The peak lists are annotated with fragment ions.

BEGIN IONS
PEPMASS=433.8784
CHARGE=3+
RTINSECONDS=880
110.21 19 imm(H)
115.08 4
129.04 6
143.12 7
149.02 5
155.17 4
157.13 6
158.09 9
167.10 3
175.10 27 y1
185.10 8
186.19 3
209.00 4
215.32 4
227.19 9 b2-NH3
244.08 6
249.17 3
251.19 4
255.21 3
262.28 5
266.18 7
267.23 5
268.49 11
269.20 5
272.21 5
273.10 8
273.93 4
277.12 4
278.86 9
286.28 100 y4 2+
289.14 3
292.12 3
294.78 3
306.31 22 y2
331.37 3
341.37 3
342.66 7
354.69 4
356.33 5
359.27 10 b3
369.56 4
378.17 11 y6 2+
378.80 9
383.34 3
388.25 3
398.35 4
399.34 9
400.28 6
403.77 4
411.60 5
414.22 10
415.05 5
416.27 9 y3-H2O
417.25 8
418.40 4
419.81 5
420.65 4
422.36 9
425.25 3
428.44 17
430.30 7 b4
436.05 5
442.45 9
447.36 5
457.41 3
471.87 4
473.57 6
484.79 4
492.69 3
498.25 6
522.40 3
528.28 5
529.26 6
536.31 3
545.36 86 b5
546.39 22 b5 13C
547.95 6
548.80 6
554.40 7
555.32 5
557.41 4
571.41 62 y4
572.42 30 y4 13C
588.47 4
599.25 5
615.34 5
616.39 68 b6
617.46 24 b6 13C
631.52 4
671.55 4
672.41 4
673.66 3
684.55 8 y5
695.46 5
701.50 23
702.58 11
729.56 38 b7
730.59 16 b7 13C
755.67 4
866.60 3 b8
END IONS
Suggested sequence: SRDADALHQMR
Match confidence: very strong, 99%
Modified residues: none; Calculated monoisotopic mass: 1298.6150 Da; Matched intensity: 56%; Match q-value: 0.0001; Neutral mass: 1298.613 Da

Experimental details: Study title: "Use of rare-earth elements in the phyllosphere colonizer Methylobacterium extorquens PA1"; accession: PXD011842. Sample organism: Methylorubrum extorquens PA1. Cells lysed in 8 M urea by sonication, reduced with TCEP, alkylated with iodoacetamide, trypsin-digested, C18-desalted; nanoLC on a 50 cm EASY-Spray C18 column, Orbitrap Fusion DDA top-speed with HCD and ion-trap MS2. Sample conditions: strain: PA1; material: bacterial cells. The protease used was trypsin. The measurements used Orbitrap Fusion as the mass spectrometer and HCD for fragmentation. Expect fragment mass errors of up to 0.5 m/z.